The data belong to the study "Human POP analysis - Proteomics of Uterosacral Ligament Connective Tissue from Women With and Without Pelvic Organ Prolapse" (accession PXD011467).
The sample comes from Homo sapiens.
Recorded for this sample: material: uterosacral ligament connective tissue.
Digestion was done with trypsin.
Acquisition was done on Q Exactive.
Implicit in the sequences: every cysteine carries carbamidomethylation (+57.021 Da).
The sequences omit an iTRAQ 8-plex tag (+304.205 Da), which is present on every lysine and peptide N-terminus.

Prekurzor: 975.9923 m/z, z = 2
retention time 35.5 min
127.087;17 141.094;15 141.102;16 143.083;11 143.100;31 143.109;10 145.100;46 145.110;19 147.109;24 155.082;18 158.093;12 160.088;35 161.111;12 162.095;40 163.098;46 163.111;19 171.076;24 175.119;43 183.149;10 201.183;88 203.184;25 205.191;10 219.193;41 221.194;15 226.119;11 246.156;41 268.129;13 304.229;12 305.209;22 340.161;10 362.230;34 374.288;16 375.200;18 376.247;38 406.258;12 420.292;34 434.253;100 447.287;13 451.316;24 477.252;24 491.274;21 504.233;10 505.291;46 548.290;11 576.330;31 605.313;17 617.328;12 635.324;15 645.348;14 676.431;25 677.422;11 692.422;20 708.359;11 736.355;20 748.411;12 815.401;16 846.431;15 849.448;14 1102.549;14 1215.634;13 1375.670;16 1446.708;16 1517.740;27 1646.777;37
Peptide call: EAACLQQTQIEEAR
Conf.: confident
Lower-ranked matches: nothing close
Modified residues: only the fixed ones
Chemical formula: C73[13C]7H135N24[15N]O29S
Precursor error: -4.3 ppm
Cleavages seen: 11 of 13
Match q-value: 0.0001
Protein: Agrin (AGRN, O00468)
Protein's organism: Homo sapiens
Neutral mass: 1949.970 Da
Residues whose order the peaks leave open: T8-Q9
Peak labels: 158.093 y1-NH3, 175.119 y1, 246.156 y2, 375.200 y3, 406.258 a1, 434.253 b1, 504.233 y4, 505.291 b2, 576.330 b3, 617.328 y5, 736.355 b4, 846.431 y7, 849.448 b5, 1102.549 y9, 1215.634 y10, 1375.670 y11, 1446.708 y12, 1517.740 y13